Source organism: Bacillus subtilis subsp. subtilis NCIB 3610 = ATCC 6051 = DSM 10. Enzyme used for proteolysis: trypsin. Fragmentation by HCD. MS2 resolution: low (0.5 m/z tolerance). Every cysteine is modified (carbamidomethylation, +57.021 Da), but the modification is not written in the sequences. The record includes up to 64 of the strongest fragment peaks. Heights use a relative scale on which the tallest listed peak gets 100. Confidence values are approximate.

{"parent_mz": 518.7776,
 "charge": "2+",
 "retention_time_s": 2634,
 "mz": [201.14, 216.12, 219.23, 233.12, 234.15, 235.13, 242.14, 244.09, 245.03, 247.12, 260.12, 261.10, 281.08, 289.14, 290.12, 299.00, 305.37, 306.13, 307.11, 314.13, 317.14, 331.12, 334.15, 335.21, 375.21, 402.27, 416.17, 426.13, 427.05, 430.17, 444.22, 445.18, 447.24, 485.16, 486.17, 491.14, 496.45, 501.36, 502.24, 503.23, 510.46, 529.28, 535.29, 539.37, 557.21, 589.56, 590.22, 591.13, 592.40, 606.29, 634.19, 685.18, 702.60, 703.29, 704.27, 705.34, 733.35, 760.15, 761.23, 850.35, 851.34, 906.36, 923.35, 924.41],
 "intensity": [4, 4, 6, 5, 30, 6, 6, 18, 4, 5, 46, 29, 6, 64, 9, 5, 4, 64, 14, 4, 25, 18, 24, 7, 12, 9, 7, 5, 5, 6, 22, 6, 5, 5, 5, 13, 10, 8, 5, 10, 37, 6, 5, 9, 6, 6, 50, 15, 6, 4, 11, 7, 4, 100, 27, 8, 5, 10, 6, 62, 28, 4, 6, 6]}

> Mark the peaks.
260.12,y2 +IK
375.21,y3 +D
503.23,y4 +Q
590.22,y5 +S
703.29,y6 +L
850.35,y7 +F
334.15,b2 +WF
447.24,b3 +L
242.14,y2-H2O
485.16,y4-H2O
486.17,y4-NH3
306.13,a2
591.13,y5 13C
704.27,y6 13C
851.34,y7 13C

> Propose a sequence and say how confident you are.
WFLSQDIK
Confidence: 99%

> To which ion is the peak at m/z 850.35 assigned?
m/z 850.35, ion y7, the last 7 residues (FLSQDIK), charge 1+.

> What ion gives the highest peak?
m/z 703.29 is labelled y6, which refers to the last 6 residues (LSQDIK), charge 1+.

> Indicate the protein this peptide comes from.
Plipastatin synthase subunit D (ppsD, P94459), residues 3128 to 3135.

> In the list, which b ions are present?
b2 and b3.